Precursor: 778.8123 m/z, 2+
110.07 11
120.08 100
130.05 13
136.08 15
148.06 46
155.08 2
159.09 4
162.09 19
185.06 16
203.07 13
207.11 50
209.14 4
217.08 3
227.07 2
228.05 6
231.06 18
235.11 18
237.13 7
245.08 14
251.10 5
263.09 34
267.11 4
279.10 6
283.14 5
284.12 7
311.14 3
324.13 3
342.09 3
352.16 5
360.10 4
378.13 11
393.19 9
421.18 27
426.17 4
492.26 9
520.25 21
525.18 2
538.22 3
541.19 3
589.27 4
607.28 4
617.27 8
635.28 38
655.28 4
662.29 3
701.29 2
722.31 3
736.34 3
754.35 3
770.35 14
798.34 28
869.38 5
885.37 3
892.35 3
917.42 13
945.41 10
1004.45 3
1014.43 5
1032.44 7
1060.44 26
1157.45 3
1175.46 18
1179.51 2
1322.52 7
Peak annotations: y1+ (148.06) | y2+ (263.09) | y4+ (525.18) | y11+ (1322.52) | b2+ (235.11) | b6+ (655.28) | b7+ (754.35) | b8+ (869.38) | b9+ (1032.44) | b10+ (1179.51) | y1-H2O+ (130.05) | y2-H2O+ (245.08) | y3-H2O+ (360.10) | b7-H2O+ (736.34) | b9-H2O+ (1014.43) | a2+ (207.11) | a9+ (1004.45) | int. PG (155.08) | int. DD-CO (203.07) | int. HV-CO (209.14) | int. DD (231.06) | int. HV (237.13) | int. DY-CO (251.10) | int. EH (267.11) | int. DY (279.10) | int. YF-CO (283.14) | int. PGE (284.12) | int. YF (311.14) | int. GEH (324.13) | int. HVD (352.16) | int. FDD (378.13) | int. PGEH (421.18) | int. DYF (426.17) | int. PGEHV (520.25) | int. DYFD (541.19) | int. PGEHVD (635.28) | Imm-H (110.07) | Imm-F (120.08) | Imm-Y (136.08)
Interpretation: FSPGEHVDYFDDE
Reliability: 0.99
Modifications: none | Molecular formula: C70H89N15O26 | Explained intensity: 71% | Bond coverage: 8 of 12

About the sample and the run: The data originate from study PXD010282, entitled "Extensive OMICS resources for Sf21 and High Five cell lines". The study covers Spodoptera frugiperda and Trichoplusia ni. The sample: strain: Sf21; material: cells; extract: tryptic peptides, high pH reversed-phase prefractionated; method: MaxQuant Andromeda peak list, HCD FTMS. The peptides result from digestion with trypsin. Multiply charged fragments may be listed at their singly charged m/z, since the data were charge-deconvoluted.